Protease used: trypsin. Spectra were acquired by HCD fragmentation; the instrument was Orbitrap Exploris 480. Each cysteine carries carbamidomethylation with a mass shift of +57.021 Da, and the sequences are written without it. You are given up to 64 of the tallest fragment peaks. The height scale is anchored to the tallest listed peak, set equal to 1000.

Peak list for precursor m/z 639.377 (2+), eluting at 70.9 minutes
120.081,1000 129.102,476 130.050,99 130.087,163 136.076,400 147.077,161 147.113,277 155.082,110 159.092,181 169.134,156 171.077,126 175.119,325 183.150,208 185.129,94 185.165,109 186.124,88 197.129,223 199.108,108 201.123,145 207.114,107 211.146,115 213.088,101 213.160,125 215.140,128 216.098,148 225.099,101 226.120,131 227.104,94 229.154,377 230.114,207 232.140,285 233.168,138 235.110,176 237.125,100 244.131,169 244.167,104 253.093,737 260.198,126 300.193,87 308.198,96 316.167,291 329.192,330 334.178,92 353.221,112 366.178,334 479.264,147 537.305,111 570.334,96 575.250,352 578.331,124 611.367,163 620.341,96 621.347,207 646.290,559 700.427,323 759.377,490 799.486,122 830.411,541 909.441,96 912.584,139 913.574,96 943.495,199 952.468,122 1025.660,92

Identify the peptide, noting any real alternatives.
DHILVPETLLK
Confidence: very high
Other contenders: -

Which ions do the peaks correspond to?
253.093 (b2); 129.102 (y1-H2O); 366.178 (b3); 329.192 (b6-H2O^2+); 700.427 (y6); 147.113 (y1); 130.087 (y1-NH3); 479.264 (b4); 912.584 (y8); 260.198 (y2); 578.331 (b5); 799.486 (y7); 225.099 (a2); 1025.660 (y9)